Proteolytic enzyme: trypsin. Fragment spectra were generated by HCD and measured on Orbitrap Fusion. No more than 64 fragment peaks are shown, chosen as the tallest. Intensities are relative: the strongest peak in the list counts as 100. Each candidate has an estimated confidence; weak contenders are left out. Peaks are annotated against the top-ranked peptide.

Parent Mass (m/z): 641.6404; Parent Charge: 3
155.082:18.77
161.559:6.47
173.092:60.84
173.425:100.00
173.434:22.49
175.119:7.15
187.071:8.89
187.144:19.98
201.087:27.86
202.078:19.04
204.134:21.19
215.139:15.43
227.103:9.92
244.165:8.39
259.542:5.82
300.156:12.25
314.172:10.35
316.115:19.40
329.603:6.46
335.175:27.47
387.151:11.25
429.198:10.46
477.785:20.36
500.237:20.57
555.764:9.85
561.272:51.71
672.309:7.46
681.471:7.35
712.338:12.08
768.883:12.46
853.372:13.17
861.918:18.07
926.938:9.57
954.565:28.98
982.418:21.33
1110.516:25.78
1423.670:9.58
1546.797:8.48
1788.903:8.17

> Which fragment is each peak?
173.092 → a2
561.272 → y5
201.087 → b2
335.175 → y3
1110.516 → y9
982.418 → y8
204.134 → y2
500.237 → b5
316.115 → b3
861.918 → y15^2
853.372 → y7
768.883 → y13^2
300.156 → int. DAI
712.338 → y12^2
387.151 → b4
429.198 → int. EDAI
314.172 → int. AIE
227.103 → int. EP
555.764 → y9^2
1423.670 → y12
187.071 → int. DA
672.309 → y6-H2O

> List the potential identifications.
AEDAIEALKEYEPEMGK
Confidence in the match: firm

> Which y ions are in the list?
y2, y3, y5, y7, y8, y9, y12, y13 and y15.